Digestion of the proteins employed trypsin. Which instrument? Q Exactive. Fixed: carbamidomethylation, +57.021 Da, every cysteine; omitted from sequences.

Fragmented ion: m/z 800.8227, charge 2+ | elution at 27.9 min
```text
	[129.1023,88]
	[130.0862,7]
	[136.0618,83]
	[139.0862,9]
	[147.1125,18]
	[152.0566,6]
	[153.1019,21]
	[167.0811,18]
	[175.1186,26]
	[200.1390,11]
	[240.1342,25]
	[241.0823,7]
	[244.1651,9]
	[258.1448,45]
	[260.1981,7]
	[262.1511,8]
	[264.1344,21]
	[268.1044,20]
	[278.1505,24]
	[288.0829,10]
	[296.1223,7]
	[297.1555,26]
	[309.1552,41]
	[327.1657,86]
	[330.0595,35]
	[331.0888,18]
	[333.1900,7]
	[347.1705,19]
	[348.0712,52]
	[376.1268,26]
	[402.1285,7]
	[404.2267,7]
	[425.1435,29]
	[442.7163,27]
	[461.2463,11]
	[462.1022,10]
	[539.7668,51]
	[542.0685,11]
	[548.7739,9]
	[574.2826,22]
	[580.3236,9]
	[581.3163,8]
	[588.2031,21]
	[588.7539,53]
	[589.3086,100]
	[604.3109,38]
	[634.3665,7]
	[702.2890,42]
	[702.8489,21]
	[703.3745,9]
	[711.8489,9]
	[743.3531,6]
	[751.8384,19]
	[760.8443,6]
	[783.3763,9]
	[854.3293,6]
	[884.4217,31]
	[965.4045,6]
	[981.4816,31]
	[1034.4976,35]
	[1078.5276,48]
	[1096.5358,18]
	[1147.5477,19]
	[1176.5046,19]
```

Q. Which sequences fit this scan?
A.
* KES(+79.97)PPT(+79.97)PDQGAASR, high

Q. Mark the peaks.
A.
175.1186 → y1
240.1342 → b2-H2O
258.1448 → b2
262.1511 → y2
327.1657 → b3-H3PO4
333.1900 → y3
376.1268 → int. PPT(+79.97)
404.2267 → y4
425.1435 → b3
442.7163 → y9-H3PO4(2+)
461.2463 → y5
539.7668 → y11-H3PO4(2+)
588.2031 → int. PPT(+79.97)PD
588.7539 → y11(2+)
589.3086 → y6
702.2890 → b6-H3PO4
751.8384 → parent-H3PO4(2+)
783.3763 → y8-H2O
884.4217 → y9-H3PO4
981.4816 → y10-H3PO4
1078.5276 → y11-H3PO4
1176.5046 → y11